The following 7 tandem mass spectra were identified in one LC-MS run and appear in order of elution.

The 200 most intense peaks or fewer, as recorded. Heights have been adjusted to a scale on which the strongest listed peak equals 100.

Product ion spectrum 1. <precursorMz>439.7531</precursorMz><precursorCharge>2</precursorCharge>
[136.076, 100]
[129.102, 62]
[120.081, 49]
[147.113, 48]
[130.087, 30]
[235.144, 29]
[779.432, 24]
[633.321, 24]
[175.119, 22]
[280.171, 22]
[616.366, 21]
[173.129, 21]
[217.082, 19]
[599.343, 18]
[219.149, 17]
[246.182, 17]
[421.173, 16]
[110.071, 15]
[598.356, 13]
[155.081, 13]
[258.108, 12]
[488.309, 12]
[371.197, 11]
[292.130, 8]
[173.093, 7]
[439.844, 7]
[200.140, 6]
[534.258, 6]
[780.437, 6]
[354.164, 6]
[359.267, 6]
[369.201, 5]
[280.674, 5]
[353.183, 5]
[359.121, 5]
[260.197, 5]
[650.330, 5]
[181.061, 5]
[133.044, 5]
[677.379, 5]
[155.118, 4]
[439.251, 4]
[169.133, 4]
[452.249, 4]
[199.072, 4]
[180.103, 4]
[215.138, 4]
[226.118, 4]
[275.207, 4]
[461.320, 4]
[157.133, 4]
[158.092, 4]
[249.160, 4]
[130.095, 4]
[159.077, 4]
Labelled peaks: y1-18 = 129.10, y1-17 = 130.09, Y immonium = 136.08, y1 = 147.11, a2 = 235.14, y2 = 246.18, internal QE = 258.11, internal YQ = 292.13, y3 = 359.27, internal YQE = 421.17, y4 = 488.31, internal YQEL = 534.26, y5-18 = 598.36, y5-17 = 599.34, y5 = 616.37, b5 = 633.32, y6 = 779.43, y6 isotope = 780.44
Hits:
1. VYQELVK	99%
Precursor neutral mass: 877.492 Da

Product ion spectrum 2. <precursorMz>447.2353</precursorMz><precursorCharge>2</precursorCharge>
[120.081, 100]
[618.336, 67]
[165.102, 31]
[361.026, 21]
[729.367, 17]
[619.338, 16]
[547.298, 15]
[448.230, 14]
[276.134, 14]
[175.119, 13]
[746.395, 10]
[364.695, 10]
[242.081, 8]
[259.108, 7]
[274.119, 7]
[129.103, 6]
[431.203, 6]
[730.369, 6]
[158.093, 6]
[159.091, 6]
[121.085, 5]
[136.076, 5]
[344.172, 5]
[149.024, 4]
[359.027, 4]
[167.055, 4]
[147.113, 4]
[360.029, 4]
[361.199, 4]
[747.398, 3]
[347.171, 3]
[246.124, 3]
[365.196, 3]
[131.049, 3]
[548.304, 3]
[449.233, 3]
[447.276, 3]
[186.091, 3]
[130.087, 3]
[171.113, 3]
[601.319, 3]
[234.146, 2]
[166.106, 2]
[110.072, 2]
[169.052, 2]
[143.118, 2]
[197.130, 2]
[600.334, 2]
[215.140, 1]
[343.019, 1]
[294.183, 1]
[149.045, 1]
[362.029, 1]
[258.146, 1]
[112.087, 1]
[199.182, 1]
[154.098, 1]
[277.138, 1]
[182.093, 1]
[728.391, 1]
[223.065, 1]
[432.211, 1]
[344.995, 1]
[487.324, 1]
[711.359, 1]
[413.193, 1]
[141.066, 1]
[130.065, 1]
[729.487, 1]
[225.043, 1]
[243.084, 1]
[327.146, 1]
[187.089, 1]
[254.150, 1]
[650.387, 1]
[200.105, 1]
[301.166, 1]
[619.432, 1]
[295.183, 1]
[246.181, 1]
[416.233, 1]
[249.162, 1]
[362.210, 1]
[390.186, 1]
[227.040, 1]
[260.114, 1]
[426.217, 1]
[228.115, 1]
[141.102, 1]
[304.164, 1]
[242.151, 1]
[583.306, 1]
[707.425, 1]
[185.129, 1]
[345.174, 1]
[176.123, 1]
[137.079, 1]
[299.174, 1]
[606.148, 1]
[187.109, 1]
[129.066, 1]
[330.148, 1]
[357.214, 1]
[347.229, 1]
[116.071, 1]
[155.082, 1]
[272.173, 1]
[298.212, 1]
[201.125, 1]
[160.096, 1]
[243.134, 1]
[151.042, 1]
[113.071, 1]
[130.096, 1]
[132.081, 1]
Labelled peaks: R-17 immonium = 112.09, F immonium = 120.08, F immonium isotope = 121.09, internal AV-28 = 143.12, y1-17 = 158.09, W immonium = 159.09, W immonium isotope = 160.10, internal AV = 171.11, y1 = 175.12, y1 isotope = 176.12, internal VS = 187.11, internal QA = 200.11, internal SW-28 = 246.12, internal AVS = 258.15, b2-17 = 259.11, b2-17 isotope = 260.11, internal SW = 274.12, b2 = 276.13, b2 isotope = 277.14, internal QAV = 299.17, b3-17 = 330.15, y2-17 = 344.17, y2-17 isotope = 345.17, b3 = 347.17, y2 = 361.20, y6-18^2 = 364.70, y6-18^2 isotope = 365.20, y3-17 = 431.20, y4 = 547.30, y4 isotope = 548.30, y5 = 618.34, y5 isotope = 619.34, y6-17 = 729.37, y6-17 isotope = 730.37, y6 = 746.40, y6 isotope = 747.40
Hits:
1. FQAVSWR	99%
Precursor neutral mass: 892.456 Da

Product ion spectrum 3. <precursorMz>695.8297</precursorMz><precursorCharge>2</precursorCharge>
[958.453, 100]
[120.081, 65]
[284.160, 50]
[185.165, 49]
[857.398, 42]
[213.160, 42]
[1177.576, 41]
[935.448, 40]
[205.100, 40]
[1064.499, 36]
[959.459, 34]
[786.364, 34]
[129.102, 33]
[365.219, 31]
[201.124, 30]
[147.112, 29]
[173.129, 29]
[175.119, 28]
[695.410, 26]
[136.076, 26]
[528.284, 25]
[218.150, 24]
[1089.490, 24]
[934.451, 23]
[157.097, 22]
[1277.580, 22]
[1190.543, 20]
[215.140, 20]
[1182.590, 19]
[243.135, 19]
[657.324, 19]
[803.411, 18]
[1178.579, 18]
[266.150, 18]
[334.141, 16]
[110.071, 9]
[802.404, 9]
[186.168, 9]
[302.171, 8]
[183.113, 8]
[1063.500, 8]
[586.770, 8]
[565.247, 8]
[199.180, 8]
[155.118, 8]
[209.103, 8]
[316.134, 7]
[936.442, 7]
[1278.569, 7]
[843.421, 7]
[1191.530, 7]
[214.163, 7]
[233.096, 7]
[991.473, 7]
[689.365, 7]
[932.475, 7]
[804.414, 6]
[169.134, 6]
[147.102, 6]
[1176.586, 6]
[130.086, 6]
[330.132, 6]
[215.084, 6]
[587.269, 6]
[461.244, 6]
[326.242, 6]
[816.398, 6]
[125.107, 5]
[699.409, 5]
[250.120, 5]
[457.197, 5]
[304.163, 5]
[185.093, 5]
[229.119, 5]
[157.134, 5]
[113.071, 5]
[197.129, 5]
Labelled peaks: F immonium = 120.08, y1-18 = 129.10, y1-17 = 130.09, Y immonium = 136.08, y1 = 147.11, a2 = 173.13, b2-18 = 183.11, b2 = 201.12, internal TM-28 = 205.10, internal TM-18 = 215.08, y2 = 218.15, internal TM = 233.10, b3-18 = 284.16, b3 = 302.17, internal TMT-18 = 316.13, internal AEE = 330.13, internal TMT = 334.14, y3 = 365.22, y4 = 528.28, y10-18^2 = 586.77, y10-18^2 isotope = 587.27, y5 = 657.32, y6 = 786.36, y7 = 857.40, y8 = 958.45, y8 isotope = 959.46, y9 = 1089.49, y10 = 1190.54, y11 = 1277.58
Hits:
1. LSTMTAEEYFAK	99%
Precursor neutral mass: 1389.645 Da

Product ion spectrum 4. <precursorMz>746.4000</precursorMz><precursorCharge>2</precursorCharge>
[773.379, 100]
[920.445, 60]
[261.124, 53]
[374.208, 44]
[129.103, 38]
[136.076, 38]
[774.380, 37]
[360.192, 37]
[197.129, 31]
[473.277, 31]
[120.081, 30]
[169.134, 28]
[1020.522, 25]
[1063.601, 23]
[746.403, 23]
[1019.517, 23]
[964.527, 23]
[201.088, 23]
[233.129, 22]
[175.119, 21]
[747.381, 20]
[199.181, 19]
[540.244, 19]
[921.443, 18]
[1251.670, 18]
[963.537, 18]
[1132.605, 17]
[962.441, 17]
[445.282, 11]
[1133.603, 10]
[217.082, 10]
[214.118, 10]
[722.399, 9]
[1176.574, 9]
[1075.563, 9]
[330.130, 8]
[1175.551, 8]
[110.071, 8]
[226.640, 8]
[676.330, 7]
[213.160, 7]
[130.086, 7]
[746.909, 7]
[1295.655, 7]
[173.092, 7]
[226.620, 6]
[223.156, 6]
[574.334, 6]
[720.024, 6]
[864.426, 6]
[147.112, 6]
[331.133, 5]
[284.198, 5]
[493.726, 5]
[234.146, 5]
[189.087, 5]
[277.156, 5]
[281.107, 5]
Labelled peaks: F immonium = 120.08, y1-18 = 129.10, y1-17 = 130.09, Y immonium = 136.08, y1 = 147.11, a2 = 169.13, b2 = 197.13, internal IV = 213.16, internal NV = 214.12, internal PY-28 = 233.13, y2 = 234.15, internal PY = 261.12, internal YI = 277.16, b3 = 360.19, internal PYI = 374.21, a4 = 445.28, b4 = 473.28, internal PGNVGD = 540.24, y7 = 676.33, y8 = 773.38, y8 isotope = 774.38, y9 = 920.45, y9 isotope = 921.44, y10 = 1019.52, y10 isotope = 1020.52, y11 = 1132.61, y11 isotope = 1133.60, y12 = 1295.66
Hits:
1. VPYIVFPGNVGDSK	90%
Precursor neutral mass: 1490.785 Da

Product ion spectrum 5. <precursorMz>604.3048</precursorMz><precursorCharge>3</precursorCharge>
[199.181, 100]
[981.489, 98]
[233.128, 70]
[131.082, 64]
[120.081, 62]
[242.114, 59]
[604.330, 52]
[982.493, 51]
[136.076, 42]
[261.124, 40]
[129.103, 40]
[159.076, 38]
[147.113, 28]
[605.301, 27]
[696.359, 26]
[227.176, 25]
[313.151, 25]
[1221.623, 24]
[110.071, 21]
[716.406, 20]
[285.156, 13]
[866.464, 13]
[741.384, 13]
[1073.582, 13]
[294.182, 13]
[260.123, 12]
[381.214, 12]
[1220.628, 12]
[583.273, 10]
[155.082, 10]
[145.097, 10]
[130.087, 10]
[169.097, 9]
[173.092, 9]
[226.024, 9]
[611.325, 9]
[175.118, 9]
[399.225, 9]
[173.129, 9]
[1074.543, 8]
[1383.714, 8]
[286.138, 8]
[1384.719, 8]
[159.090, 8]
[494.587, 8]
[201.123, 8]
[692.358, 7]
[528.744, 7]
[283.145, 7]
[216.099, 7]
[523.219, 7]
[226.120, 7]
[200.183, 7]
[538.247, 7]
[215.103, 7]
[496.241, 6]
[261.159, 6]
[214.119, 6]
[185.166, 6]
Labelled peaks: H immonium = 110.07, F immonium = 120.08, y1-18 = 129.10, y1-17 = 130.09, a2 = 131.08, Y immonium = 136.08, y1 = 147.11, b2 = 159.08, b3-18 = 242.11, b3 = 260.12, y2 = 294.18, b4-18 = 313.15, internal PYFD = 523.22, y11^2 = 692.36, y6 = 716.41, y9 = 1073.58, y10 = 1220.63, y11 = 1383.71, y11 isotope = 1384.72
Hits:
1. SATAPYFDEIHATLFK	99%
Precursor neutral mass: 1809.893 Da

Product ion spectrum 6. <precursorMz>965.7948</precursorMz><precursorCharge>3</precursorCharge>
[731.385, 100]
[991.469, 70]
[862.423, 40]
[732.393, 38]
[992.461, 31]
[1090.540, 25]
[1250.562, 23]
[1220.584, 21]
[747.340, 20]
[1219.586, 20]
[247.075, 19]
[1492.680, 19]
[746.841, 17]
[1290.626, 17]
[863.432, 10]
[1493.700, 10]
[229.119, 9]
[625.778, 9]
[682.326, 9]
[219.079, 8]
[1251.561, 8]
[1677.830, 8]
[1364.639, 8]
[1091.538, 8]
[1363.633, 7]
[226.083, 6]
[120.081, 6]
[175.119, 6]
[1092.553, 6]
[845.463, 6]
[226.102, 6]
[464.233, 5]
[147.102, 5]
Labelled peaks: F immonium = 120.08, y1 = 175.12, a2 = 219.08, internal EV = 229.12, b2 = 247.08, y4 = 464.23, b11^2 = 625.78, b12^2 = 682.33, y7 = 731.39, y7 isotope = 732.39, b13^2 = 746.84, b13^2 isotope = 747.34, y8 = 862.42, y8 isotope = 863.43, y9 = 991.47, y10 = 1090.54, y10 isotope = 1091.54, y11 = 1219.59, y11 isotope = 1220.58, b11 = 1250.56, b11 isotope = 1251.56, y12 = 1290.63, b12 = 1363.63, b12 isotope = 1364.64, b13 = 1492.68
Hits:
1. DMSQADFGRLEIELAEVEMPGLMASR	90%
Precursor neutral mass: 2894.363 Da

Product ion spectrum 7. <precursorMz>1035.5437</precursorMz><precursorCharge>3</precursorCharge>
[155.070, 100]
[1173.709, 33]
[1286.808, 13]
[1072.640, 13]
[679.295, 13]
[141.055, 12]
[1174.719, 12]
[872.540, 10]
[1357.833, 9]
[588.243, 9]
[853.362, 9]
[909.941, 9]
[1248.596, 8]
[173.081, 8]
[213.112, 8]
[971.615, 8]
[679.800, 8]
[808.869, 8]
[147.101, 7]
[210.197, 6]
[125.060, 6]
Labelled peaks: b9^2 = 588.24, b11-18^2 = 679.30, b11-18^2 isotope = 679.80, b14^2 = 808.87, y8 = 872.54, y9 = 971.62, y11 = 1173.71, y11 isotope = 1174.72, y12 = 1286.81, y13 = 1357.83
Hits:
1. YM[+15.9949]QQHNEVELSALGMAITTVVTVAEILK	85%
2. anything else	15%
Precursor neutral mass: 3103.609 Da

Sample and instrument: This one is from Solanum lycopersicum. Conditions of this sample: strain: Micro-Tom; material: stamens from 10 mm floral buds. Digest: trypsin. The instrument in this experiment was Q Exactive.